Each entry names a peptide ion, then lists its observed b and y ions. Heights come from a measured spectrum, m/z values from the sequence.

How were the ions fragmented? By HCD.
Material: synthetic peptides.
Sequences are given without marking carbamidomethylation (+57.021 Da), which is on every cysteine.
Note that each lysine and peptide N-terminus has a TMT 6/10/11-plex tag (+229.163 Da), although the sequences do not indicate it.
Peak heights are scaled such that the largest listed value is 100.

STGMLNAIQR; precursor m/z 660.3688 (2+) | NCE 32
{175.119, 89} [y1]
{303.178, 10} [y2]
{317.202, 34} [b1]
{416.262, 7} [y3]
{418.250, 17} [b2]
{475.271, 12} [b3]
{487.299, 12} [y4]
{601.342, 12} [y5]
{606.312, 61} [b4]
{714.426, 14} [y6]
{719.396, 46} [b5]
{833.439, 53} [b6]
{845.466, 8} [y7]
{902.488, 34} [y8]
{904.476, 100} [b7]
{1003.535, 42} [y9]
{1017.560, 51} [b8]
{1145.619, 32} [b9]

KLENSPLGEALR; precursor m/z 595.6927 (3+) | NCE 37
{175.119, 79} [y1]
{288.203, 5} [y2]
{294.218, 26} [b1(2+)]
{350.760, 17} [b2(2+)]
{359.240, 39} [y3]
{378.224, 9} [y7(2+)]
{415.281, 60} [b3(2+)]
{421.740, 1} [y8(2+)]
{472.302, 55} [b4(2+)]
{488.283, 3} [y4]
{515.818, 70} [b5(2+)]
{545.304, 30} [y5]
{564.345, 10} [b6(2+)]
{587.428, 8} [b1]
{620.887, 44} [b7(2+)]
{649.398, 52} [b8(2+)]
{658.388, 21} [y6]
{713.919, 100} [b9(2+)]
{749.438, 54} [b10(2+)]
{755.441, 60} [y7]
{805.980, 29} [b11(2+)]
{842.473, 59} [y8]
{956.516, 30} [y9]
{1030.630, 9} [b5]
{1085.559, 14} [y10]
{1198.643, 16} [y11]
{1426.831, 1} [b9]

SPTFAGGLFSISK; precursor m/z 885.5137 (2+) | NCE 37
{317.202, 100} [b1]
{376.276, 45} [y1]
{463.308, 71} [y2]
{515.303, 26} [b3]
{576.392, 21} [y3]
{662.371, 38} [b4]
{663.424, 45} [y4]
{727.416, 5} [y12(2+)]
{733.408, 29} [b5]
{790.430, 13} [b6]
{810.492, 40} [y5]
{847.451, 29} [b7]
{923.576, 10} [y6]
{960.535, 44} [b8]
{980.598, 14} [y7]
{1037.619, 41} [y8]
{1107.604, 16} [b9]
{1108.656, 35} [y9]
{1194.636, 18} [b10]
{1255.725, 11} [y10]
{1307.720, 7} [b11]
{1356.772, 6} [y11]
{1394.752, 5} [b12]
{1453.825, 34} [y12]

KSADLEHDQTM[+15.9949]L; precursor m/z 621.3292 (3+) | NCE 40
{279.137, 8} [y2]
{294.218, 2} [b1(2+)]
{337.734, 3} [b2(2+)]
{373.252, 3} [b3(2+)]
{380.185, 4} [y3]
{430.766, 80} [b4(2+)]
{487.308, 20} [b5(2+)]
{551.829, 100} [b6(2+)]
{587.428, 3} [b1]
{620.359, 14} [b7(2+)]
{674.460, 1} [b2]
{677.872, 32} [b8(2+)]
{741.901, 3} [b9(2+)]
{745.497, 1} [b3]
{860.524, 11} [b4]
{973.608, 3} [b5]
{1102.651, 8} [b6]

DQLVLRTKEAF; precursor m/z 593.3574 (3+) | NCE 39
{166.086, 20} [y1]
{237.123, 8} [y2]
{345.197, 65} [b1]
{473.256, 79} [b2]
{477.800, 15} [b6(2+)]
{490.790, 6} [y6(2+)]
{547.332, 7} [y7(2+)]
{586.340, 100} [b3]
{596.866, 8} [y8(2+)]
{653.408, 11} [y9(2+)]
{685.408, 62} [b4]
{717.438, 80} [y10(2+)]
{723.424, 14} [y4]
{798.492, 20} [b5]
{824.472, 27} [y5]
{1055.641, 5} [b7]
{1093.657, 4} [y7]

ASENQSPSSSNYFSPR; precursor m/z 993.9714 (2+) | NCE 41
{175.119, 48} [y1]
{272.172, 61} [y2]
{301.207, 100} [b1]
{359.204, 23} [y3]
{388.239, 66} [b2]
{506.272, 20} [y4]
{517.282, 83} [b3]
{631.325, 85} [b4]
{669.336, 20} [y5]
{759.383, 87} [b5]
{783.378, 17} [y6]
{846.415, 93} [b6]
{870.410, 19} [y7]
{957.442, 14} [y8]
{1030.500, 8} [b8]
{1044.474, 9} [y9]
{1117.532, 5} [b9]
{1141.527, 56} [y10]
{1204.564, 5} [b10]
{1228.559, 25} [y11]
{1318.607, 13} [b11]
{1356.618, 8} [y12]
{1470.661, 14} [y13]
{1481.671, 3} [b12]
{1599.703, 4} [y14]
{1686.735, 5} [y15]